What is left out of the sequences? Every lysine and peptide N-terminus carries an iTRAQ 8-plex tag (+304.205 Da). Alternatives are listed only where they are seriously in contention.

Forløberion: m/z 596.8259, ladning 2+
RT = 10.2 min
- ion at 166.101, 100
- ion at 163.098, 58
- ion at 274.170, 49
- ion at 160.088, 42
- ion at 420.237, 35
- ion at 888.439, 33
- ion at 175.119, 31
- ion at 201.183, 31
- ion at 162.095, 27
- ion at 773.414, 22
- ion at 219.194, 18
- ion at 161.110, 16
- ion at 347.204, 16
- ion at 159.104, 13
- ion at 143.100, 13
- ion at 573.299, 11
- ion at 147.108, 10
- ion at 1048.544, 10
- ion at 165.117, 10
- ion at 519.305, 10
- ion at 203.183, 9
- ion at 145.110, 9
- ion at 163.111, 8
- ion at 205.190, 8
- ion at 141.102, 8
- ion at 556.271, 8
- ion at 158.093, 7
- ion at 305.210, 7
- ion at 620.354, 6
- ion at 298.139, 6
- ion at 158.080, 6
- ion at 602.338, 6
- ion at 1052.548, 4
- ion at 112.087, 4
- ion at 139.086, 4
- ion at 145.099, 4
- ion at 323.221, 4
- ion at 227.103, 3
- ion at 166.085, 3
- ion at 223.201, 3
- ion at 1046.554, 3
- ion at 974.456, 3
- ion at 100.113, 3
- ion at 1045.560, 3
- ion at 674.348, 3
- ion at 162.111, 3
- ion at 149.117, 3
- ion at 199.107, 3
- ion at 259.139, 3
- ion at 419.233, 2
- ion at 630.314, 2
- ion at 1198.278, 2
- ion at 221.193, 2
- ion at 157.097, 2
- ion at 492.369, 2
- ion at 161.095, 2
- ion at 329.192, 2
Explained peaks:
175.119 y1
347.204 y3
573.299 y5
674.348 y6
773.414 y7
420.237 b1
519.305 b2
620.354 b3
158.093 y1-NH3
259.139 y2-NH3
329.192 y3-H2O
556.271 y5-NH3
602.338 b3-H2O
298.139 int(PEA)
112.087 imm R-NH3
305.210 tag ion
First choice: DVTPEATR (almost certain, 99%)
Modified residues: only the fixed ones
Chemical formula: C43[13C]7H85N14[15N]O18
Error: -2.5 ppm
Share of listed intensity explained: 25%
Bond coverage: 5 of 7
Neutral mass: 1191.637 Da
Order not shown by the fragments: P4-E5, A6-T7

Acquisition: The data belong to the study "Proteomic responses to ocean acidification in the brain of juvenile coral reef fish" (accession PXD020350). Derived from Acanthochromis polyacanthus. Digestion was done with trypsin. MS instrument: Q Exactive HF.